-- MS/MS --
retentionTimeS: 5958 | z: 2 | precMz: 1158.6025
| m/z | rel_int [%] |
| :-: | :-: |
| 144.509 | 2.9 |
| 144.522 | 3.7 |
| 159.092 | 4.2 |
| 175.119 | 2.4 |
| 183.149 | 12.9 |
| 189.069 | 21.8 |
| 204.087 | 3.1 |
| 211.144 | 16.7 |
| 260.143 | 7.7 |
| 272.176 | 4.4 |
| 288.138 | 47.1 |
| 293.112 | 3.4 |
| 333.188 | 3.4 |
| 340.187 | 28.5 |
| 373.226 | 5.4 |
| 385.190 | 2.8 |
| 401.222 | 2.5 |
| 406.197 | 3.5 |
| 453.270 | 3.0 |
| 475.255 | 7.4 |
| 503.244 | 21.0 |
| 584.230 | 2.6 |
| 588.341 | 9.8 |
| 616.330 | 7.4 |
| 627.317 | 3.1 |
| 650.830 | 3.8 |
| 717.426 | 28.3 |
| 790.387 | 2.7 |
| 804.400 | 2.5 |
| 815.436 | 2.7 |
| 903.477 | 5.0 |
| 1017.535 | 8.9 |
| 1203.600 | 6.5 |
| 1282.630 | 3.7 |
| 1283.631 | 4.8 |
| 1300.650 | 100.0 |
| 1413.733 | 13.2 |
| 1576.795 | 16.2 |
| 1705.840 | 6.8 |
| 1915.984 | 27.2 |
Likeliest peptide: MGVIPLEYLPGENADTLGLTGR
ID confidence: 0.99
Mods: none; Formula: C102H166N26O33S; Monoisotopic mass: 2315.1831 Da; Error: +3.2 ppm; Matched intensity: 81%; Backbone bonds with an ion: 11 of 21; Protein match: Cytoplasmic aconitate hydratase (ACO1, A0A9L0STE1); Taxon: Equus caballus
Labelled peaks: 1300.65 is y13 | 288.14 is b3 | 340.19 is PLE internal | 717.43 is y7 | 1915.98 is y18 | 189.07 is b2 | 211.14 is IP internal | 1576.80 is y15 | 183.15 is IP-28 internal | 1017.54 is y10 | 260.14 is a3 | 616.33 is PLEYL internal | 1705.84 is y16 | 1203.60 is y12 | 373.23 is a4 | 1283.63 is y13-17 | 650.83 is y13(2+) | 1282.63 is y13-18 | 406.20 is LEY internal | 333.19 is y3 | 293.11 is EY internal | 453.27 is IPLE internal | 584.23 is PGENAD internal | 401.22 is b4 | 175.12 is y1

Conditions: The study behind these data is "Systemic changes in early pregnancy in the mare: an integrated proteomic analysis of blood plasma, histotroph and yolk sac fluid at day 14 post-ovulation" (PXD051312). Material from Equus caballus was analysed. Digestion was done with trypsin. For these spectra the fragmentation method was HCD.